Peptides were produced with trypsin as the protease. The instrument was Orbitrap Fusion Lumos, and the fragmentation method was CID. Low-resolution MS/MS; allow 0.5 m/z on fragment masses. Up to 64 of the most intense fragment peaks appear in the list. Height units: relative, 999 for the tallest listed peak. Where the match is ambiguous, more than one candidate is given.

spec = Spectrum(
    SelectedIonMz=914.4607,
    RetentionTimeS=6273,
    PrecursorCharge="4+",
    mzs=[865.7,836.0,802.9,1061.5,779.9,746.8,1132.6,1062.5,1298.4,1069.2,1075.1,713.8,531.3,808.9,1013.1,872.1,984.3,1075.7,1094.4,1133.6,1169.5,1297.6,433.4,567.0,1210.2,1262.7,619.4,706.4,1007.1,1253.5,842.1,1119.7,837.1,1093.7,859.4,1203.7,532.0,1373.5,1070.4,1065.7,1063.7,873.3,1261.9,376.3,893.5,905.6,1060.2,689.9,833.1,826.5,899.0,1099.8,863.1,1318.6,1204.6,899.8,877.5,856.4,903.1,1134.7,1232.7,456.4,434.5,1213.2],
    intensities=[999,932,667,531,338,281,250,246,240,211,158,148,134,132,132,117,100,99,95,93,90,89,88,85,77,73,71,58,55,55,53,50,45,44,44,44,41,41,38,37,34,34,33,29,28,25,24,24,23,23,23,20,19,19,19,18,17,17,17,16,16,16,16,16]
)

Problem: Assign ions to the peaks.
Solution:
376.3,y1 +K[TMT6plex]
433.4,y2 +G
619.4,y3 +W
706.4,y4 +S
1061.5,y7 +PEE
531.3,y7(2+)
1132.6,y8 +A
567.0,y8(2+)
872.1,b12(2+)
713.8,b16(3+)
1119.7,b17(2+) +V
746.8,b17(3+)
1169.5,b18(2+) +V
779.9,b18(3+)
808.9,b19(3+) +S
1297.6,b21(2+) +VA
865.7,b21(3+)
984.3,b24(3+) +PEE
1075.1,b26(3+) +SW
1203.7,b19-H2O(2+)
802.9,b19-H2O(3+)
434.5,y2 13C
1062.5,y7 13C
1133.6,y8 13C

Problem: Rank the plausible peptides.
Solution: [TMT6plex]-ENEEHHYINM[Oxidation]SLPIDAVVSVAPEESWGK[TMT6plex] (confident, 99%)

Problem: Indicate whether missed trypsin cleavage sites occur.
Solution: Missed cleavages: none.

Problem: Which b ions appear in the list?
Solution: b12, b16, b17, b18, b19, b21, b24 and b26.

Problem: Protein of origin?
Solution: Ufm1-specific protease 2 (Ufsp2, Q99K23), residues 129 to 156.